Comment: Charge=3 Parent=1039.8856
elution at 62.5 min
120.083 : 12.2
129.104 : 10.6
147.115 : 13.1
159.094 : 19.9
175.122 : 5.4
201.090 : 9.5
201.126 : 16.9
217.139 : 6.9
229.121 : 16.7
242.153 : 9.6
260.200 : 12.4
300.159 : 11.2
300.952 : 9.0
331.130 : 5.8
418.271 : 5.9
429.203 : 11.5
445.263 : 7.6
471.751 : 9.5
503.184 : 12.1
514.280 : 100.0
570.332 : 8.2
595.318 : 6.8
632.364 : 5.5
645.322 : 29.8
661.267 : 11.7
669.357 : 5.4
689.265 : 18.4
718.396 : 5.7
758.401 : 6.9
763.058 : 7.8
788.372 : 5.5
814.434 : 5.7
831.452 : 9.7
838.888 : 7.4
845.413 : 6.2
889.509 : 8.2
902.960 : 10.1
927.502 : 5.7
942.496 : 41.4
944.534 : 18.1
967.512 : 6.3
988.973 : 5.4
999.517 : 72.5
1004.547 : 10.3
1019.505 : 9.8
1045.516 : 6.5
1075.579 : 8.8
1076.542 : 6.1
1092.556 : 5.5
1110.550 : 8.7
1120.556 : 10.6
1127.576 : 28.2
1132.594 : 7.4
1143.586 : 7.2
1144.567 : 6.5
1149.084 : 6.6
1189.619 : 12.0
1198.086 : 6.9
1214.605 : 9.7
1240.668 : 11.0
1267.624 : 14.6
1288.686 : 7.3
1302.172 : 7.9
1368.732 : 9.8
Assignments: [(120.083, "immonium F"), (175.122, "y1"), (201.126, "int(SL)"), (242.153, "int(LQ)"), (300.159, "int(GEL)"), (331.130, "int(SGGE)"), (471.751, "y9^2"), (514.280, "y5"), (570.332, "b6"), (645.322, "y6"), (758.401, "y7"), (831.452, "b8"), (927.502, "b9-NH3"), (942.496, "y9"), (944.534, "b9"), (999.517, "y10"), (1110.550, "y11-NH3"), (1127.576, "y11"), (1240.668, "y12"), (1368.732, "y14")]
Interpretation: LAQSGINFIGM(ox)GVSGGELGALQGPSLMPGGQR via the M+2 peak (strong, 90%)
Chemical formula: C133H219N39O43S2 | Calculated mass: 3114.5590 Da | Explained intensity: 52% | Bonds covered: 12 of 31 | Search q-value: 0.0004 | Neutral mass: 3116.635 Da (M+2 peak)

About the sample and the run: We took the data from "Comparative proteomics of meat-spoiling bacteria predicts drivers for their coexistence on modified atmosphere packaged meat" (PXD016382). Experimental condition: material: bacterial cells; medium: meat simulation medium; time: exponential growth phase. enzyme=trypsin. How were the spectra acquired? On Q Exactive HF-X, using HCD.